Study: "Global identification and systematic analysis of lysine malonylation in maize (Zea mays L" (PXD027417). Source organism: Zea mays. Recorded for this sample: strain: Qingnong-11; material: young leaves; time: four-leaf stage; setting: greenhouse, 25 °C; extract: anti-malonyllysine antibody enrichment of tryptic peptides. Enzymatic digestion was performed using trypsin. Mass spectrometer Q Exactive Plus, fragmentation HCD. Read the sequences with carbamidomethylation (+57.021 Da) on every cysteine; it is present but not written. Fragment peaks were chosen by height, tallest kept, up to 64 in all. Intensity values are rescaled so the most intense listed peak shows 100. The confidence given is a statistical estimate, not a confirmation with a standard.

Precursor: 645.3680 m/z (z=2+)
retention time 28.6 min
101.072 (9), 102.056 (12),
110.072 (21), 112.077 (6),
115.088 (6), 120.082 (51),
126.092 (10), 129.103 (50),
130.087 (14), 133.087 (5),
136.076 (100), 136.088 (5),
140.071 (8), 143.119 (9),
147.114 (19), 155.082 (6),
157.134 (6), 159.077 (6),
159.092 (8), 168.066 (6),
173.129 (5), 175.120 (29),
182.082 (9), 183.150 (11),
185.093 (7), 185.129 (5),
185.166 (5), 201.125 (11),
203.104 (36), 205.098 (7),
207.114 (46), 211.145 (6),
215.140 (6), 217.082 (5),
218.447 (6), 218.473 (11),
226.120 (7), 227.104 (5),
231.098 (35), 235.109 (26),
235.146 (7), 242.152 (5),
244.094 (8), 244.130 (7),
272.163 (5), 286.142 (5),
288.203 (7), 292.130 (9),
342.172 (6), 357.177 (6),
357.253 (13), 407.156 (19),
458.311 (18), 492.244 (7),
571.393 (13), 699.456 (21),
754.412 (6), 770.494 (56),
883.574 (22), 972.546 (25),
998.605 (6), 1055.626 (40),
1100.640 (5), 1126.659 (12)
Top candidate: YAGDIAQLGIIR
Posterior probability: 0.99
Not ruled out: nothing close
Modified residues: none
Theoretical neutral mass: 1288.7139 Da
Error: +5.8 ppm
Cleavages seen: 10 of 11
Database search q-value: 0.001
Observed mass: 1288.721 Da
Order not shown by the fragments: G9-I10
Peak annotations:
136.076 Imm-Y
770.494 y7
207.114 a2
1055.626 y10
175.120 y1
235.109 b2
883.574 y8
699.456 y6
407.156 b4
458.311 y4
571.393 y5
1126.659 y11
292.130 b3
101.072 Imm-Q
244.094 internal AGD
288.203 y2
157.134 internal IA-CO
998.605 y9
357.177 internal AGDI
185.129 internal IA
242.152 internal QL
286.142 internal GDI